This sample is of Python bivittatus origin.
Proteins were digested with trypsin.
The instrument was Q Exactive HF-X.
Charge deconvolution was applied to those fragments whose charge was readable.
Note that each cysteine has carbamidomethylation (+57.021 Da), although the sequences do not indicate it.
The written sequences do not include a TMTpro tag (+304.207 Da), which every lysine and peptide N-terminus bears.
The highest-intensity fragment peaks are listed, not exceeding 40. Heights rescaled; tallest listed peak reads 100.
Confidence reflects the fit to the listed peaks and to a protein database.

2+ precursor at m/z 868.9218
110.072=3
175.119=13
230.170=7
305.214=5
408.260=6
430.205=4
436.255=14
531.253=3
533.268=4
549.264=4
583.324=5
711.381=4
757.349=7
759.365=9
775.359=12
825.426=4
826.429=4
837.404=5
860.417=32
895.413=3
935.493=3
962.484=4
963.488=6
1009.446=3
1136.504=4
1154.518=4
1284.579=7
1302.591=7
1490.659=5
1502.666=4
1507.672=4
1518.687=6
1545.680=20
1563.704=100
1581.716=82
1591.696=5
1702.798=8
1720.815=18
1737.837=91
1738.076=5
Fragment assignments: 110.072 H immonium, 175.119 y1, 305.214 cleaved tag, 408.260 a1, 436.255 b1, 533.268 y4, 583.324 b2, 711.381 b3, 757.349 y6-H2O, 775.359 y6, 825.426 b4, 962.484 b5, 1136.504 y9-H2O, 1154.518 y9
Match: MFQNHP[Oxidation]ETQER
How sure: outside chance
Neutral mass: 1735.829 Da